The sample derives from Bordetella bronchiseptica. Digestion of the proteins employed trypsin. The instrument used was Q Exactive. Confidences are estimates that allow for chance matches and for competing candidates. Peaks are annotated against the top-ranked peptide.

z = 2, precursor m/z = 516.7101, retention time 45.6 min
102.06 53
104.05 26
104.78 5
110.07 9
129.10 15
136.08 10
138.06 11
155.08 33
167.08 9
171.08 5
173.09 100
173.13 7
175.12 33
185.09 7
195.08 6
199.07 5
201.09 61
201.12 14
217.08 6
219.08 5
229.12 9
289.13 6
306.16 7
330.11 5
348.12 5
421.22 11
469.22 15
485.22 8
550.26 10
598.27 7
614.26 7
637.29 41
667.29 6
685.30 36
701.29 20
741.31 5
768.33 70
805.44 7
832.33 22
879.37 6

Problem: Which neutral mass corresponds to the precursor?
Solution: 1031.406 Da = 2 × (m/z − 1.00728).

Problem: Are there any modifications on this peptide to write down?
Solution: Reportable modification: yes; oxidation on M3.

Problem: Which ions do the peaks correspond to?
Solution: 175.12 y1 +R, 306.16 y2 +M, 469.22 y3 +Y, 598.27 y4 +E, 685.30 y5 +S, 832.33 y6 +M(ox), 201.09 b2 +AE, 348.12 b3 +M(ox), 289.13 y2-17, 667.29 y5-18, 768.33 y6-64, 330.11 b3-18, 173.09 a2, 199.07 int SE-18, 217.08 int SE, 102.06 imm. E, 104.05 imm. M, 136.08 imm. Y

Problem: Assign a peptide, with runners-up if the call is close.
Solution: AEM(ox)SEYMR
Estimated probability: 99%